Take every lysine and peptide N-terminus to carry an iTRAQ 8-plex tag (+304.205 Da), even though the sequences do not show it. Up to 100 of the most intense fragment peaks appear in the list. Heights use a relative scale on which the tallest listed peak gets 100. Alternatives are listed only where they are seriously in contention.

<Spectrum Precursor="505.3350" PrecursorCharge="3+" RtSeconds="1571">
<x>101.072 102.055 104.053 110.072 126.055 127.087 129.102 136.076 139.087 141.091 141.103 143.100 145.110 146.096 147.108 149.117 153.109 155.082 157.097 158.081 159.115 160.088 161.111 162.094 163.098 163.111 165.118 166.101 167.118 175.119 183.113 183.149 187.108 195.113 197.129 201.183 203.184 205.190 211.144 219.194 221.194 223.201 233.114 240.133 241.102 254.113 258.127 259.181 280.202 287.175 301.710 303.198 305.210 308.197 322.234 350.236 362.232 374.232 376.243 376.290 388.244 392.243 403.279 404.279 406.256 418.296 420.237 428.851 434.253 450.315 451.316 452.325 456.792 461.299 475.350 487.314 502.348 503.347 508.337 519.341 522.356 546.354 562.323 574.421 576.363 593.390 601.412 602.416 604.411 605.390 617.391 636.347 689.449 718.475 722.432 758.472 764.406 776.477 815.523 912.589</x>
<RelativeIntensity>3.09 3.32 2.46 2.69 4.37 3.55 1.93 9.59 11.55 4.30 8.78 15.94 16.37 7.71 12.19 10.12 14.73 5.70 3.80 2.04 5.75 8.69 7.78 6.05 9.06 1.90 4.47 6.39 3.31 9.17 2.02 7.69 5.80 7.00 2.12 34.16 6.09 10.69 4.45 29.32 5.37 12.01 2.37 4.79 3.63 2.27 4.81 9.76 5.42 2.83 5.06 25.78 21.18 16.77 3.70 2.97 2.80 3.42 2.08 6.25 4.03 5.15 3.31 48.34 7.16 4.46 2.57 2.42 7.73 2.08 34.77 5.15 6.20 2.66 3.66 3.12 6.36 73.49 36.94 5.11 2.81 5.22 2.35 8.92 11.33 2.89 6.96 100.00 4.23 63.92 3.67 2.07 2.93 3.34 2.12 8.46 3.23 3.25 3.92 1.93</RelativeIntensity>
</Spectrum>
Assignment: VVVPPLPGK [firm]
Mods: only the fixed ones
Molecular formula: C58[13C]14H124N16[15N]2O16
Calculated monoisotopic mass: 1512.9853 Da
Intensity explained: 50%
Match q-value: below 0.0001
Protein: Sorting nexin-3 (A0A3Q1G7C7)
Protein's organism: Acanthochromis polyacanthus
Measured neutral mass: 1512.983 Da
Order taken from the database: none
Annotation:
  127.087 PG-CO internal
  155.082 PG internal
  167.118 PP-CO internal
  183.149 PL-CO internal
  195.113 PP internal
  197.129 VP internal
  211.144 PL internal
  303.198 y3++
  305.210 cleaved tag
  308.197 PPL internal
  404.279 b1+
  451.316 y1+
  456.792 y6++
  475.350 a2+
  503.347 b2+
  508.337 y2+
  574.421 a3+
  602.416 b3+
  605.390 y3+
  718.475 y4+
  815.523 y5+

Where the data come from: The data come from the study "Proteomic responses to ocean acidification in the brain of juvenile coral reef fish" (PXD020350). Origin (species): Acanthochromis polyacanthus. Sample details: material: whole brain; time: juvenile, 5 weeks old; extract: protein, tryptic peptides, SCX fractionated; mixed channels: control and elevated CO2 (short-term, long-term, inter-generational) for sensitive and tolerant parental phenotypes. The protease used was trypsin. Measurements were performed with Q Exactive HF as the instrument.